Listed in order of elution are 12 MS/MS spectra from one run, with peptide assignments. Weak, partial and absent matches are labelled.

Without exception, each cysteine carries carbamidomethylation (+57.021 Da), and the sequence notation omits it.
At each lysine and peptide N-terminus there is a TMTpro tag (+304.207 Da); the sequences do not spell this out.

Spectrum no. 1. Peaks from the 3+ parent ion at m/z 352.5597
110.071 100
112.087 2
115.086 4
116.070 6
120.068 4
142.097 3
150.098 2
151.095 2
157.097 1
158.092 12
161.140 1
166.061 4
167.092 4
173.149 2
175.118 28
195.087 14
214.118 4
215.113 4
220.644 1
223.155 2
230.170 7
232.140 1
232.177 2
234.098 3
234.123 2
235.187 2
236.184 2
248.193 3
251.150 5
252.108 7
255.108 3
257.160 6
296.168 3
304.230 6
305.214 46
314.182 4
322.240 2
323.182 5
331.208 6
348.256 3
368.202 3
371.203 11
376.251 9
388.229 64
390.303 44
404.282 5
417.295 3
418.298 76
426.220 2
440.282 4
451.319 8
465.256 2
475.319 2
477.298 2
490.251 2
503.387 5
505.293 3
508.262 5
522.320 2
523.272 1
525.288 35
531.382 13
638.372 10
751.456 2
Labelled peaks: 175.118 y1, 331.208 y3, 388.229 y4, 525.288 y5, 638.372 y6, 418.298 b1, 531.382 b2, 158.092 y1-NH3, 257.160 y2-NH3, 314.182 y3-NH3, 371.203 y4-NH3, 508.262 y5-NH3, 390.303 a1, 503.387 a2, 157.097 internal GV, 167.092 internal HG-CO, 195.087 internal HG, 214.118 internal GGV, 223.155 internal IH-CO, 251.150 internal IH, 252.108 internal HGG, 110.071 H immonium, 112.087 R-NH3 immonium, 305.214 cleaved tag
Candidate: LIHGGVR, fairly high, 85%
Modified residues: only the fixed ones; Protein: Glycerol-3-phosphate dehydrogenase, mitochondrial (Gpd2, Q64521); Observed mass: 1054.657 Da; Order not fixed by the main ion series: G5-V6

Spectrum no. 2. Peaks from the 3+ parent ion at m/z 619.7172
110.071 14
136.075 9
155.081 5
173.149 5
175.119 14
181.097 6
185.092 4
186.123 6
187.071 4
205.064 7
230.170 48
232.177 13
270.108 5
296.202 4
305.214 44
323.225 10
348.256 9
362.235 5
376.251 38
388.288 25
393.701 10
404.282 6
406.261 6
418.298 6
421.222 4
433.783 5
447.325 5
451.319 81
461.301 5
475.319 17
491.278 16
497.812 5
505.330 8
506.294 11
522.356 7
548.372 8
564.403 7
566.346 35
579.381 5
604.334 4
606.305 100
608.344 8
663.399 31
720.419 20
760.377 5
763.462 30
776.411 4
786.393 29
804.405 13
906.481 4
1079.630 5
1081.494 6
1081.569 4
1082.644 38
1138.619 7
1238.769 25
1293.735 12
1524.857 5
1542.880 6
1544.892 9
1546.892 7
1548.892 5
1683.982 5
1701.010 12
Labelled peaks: 451.319 y1, 564.403 y2, 433.783 b2++, 497.812 b3++, 1293.735 b6, 305.214 cleaved tag
Candidate: KEQANNIK, low, 50%
Observed mass: 1856.130 Da

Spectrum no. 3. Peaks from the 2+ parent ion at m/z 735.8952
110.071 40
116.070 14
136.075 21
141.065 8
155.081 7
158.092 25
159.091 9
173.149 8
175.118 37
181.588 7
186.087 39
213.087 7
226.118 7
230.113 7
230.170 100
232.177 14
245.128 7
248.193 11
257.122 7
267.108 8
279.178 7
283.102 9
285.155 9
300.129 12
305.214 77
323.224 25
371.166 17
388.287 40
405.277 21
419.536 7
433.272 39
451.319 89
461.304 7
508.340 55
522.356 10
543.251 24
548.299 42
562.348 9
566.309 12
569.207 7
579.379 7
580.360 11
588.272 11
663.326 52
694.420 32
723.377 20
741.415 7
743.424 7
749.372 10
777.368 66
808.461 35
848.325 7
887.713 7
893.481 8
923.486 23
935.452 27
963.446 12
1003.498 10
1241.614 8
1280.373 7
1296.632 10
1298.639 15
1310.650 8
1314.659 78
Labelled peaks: none
Candidate: not identified
Observed mass: 1469.776 Da

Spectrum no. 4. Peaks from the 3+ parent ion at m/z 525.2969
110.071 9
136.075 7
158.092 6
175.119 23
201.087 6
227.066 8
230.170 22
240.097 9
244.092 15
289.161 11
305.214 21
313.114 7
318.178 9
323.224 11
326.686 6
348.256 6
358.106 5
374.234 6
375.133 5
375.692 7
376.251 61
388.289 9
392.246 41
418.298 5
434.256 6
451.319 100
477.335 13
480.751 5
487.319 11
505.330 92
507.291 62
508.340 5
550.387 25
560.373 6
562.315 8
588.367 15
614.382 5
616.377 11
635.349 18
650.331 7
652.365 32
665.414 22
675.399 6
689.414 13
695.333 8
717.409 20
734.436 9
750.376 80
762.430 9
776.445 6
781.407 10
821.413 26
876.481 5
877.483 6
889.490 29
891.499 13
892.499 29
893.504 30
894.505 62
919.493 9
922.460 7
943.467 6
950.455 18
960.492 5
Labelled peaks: 451.319 y1, 550.387 y2, 665.414 y3, 392.246 b1, 505.330 b2, 652.365 b3, 781.407 b4, 776.445 y4-NH3, 487.319 b2-H2O, 588.367 b3-CH4SO, 717.409 b4-CH4SO, 960.492 b6-CH4SO, 477.335 a2, 305.214 cleaved tag
Candidate: SLM[Oxidation]EQDVK, high, 98%
Modified residues: oxidation on M3; Protein: Fermitin family homolog 2 (Fermt2, Q8CIB5); Observed mass: 1572.869 Da; Order not fixed by the main ion series: none

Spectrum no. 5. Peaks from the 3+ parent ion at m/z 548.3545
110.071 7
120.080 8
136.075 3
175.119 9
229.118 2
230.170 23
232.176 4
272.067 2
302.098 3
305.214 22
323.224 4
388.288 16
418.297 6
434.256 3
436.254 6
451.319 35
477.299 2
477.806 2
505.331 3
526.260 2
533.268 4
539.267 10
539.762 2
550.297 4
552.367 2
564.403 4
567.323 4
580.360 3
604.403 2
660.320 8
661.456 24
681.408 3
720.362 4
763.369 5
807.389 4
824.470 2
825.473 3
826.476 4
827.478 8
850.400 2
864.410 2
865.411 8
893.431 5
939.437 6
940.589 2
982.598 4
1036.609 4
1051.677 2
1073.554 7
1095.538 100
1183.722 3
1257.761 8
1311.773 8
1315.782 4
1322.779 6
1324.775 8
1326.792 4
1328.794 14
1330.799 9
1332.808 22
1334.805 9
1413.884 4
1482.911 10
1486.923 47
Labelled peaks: none
Candidate: no confident match
Observed mass: 1642.042 Da

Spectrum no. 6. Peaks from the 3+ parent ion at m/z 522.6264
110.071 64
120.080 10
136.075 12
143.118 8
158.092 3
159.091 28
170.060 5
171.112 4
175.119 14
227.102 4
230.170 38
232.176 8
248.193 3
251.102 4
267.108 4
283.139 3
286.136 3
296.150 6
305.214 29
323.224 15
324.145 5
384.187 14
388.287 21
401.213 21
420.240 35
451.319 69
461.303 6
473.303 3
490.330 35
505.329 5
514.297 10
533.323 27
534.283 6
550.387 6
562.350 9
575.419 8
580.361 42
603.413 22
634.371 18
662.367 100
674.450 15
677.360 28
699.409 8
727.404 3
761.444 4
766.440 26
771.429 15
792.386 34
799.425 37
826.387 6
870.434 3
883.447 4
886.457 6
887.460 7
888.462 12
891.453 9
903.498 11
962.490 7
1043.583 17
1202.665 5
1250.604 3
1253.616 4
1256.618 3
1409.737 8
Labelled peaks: none
Candidate: not identified
Observed mass: 1564.857 Da

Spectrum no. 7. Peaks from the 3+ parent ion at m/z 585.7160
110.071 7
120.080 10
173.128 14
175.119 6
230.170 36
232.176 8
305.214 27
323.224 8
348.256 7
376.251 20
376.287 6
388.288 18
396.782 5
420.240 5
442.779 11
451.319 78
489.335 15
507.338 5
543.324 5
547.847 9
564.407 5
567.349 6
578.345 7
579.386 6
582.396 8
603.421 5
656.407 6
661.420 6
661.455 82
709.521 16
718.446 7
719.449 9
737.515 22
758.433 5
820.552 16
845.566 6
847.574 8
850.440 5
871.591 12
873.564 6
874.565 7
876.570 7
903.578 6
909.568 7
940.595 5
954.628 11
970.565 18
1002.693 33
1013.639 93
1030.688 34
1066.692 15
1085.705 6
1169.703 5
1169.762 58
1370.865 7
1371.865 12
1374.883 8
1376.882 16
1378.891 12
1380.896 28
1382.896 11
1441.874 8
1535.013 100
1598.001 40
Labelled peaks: 451.319 y1, 564.407 y2, 661.455 y3, 871.591 y5, 737.515 b1, 442.779 b2++, 547.847 b4++, 954.628 y6-CH4SO, 820.552 b2-CH4SO, 1030.688 b4-CH4SO, 709.521 a1, 305.214 cleaved tag
Candidate: KM[Oxidation]PLPLK, medium, 65%
Observed mass: 1754.126 Da

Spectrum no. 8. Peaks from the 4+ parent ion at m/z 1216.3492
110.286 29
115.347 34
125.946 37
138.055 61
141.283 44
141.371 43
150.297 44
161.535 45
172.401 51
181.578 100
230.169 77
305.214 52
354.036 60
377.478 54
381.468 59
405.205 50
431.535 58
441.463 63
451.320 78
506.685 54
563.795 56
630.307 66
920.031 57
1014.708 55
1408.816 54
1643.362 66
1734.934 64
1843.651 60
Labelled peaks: none
Candidate: no reliable match
Observed mass: 4861.368 Da

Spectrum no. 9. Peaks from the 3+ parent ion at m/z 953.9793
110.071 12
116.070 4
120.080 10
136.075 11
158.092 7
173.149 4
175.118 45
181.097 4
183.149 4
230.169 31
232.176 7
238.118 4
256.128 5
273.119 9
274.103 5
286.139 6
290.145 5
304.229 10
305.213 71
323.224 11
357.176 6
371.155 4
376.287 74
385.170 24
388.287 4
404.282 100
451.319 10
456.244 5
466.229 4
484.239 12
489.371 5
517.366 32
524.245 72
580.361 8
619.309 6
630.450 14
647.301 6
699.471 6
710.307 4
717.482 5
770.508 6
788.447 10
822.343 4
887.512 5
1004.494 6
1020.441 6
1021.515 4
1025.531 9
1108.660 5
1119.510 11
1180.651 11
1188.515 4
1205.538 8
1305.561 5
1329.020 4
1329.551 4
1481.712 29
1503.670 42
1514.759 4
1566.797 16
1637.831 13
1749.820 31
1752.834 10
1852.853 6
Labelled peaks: none
Candidate: no peptide assigned
Observed mass: 2858.916 Da

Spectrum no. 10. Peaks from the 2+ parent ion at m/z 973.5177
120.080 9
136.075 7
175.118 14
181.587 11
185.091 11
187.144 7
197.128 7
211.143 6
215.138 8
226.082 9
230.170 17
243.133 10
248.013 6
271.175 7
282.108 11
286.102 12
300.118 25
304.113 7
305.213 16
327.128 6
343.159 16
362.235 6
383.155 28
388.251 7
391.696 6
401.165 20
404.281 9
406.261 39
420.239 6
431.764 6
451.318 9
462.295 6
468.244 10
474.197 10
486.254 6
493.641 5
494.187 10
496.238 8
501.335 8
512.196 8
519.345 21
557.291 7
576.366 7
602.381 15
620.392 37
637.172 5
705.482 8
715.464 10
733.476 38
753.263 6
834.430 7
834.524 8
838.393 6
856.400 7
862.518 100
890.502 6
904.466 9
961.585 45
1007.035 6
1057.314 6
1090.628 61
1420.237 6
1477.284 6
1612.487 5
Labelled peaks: none
Candidate: unidentified
Observed mass: 1945.021 Da

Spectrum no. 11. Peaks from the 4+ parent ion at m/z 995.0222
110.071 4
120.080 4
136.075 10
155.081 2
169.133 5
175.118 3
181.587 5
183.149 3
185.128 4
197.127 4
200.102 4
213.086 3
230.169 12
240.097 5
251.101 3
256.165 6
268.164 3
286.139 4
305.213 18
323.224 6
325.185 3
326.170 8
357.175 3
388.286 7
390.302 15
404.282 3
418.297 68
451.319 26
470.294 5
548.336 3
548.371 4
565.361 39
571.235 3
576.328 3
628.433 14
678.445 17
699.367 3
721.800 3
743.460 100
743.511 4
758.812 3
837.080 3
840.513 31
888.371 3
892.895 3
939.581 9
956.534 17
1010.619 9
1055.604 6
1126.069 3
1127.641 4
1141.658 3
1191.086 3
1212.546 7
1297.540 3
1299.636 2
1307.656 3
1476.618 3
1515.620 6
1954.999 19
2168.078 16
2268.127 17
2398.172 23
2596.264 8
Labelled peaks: none
Candidate: no reliable match
Observed mass: 3976.060 Da

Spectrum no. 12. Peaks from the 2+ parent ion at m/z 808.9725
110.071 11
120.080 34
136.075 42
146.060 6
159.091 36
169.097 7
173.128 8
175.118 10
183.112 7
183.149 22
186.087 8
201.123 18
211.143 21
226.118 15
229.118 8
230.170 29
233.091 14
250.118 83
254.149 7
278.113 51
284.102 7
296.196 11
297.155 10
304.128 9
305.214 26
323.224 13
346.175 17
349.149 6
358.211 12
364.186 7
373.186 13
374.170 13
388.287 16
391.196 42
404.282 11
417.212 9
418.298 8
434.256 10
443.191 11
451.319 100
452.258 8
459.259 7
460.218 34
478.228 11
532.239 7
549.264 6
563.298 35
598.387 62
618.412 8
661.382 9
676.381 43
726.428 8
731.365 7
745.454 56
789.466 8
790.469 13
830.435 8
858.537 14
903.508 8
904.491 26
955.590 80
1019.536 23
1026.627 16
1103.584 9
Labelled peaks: none
Candidate: unidentified
Observed mass: 1615.930 Da

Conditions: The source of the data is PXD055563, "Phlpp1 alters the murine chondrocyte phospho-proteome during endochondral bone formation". The sample was sourced from Mus musculus. Sample conditions: material: chondrocytes; extract: total protein (unenriched); fraction: 11. The proteins had been digested by trypsin. Analysis was carried out on Orbitrap Fusion Lumos.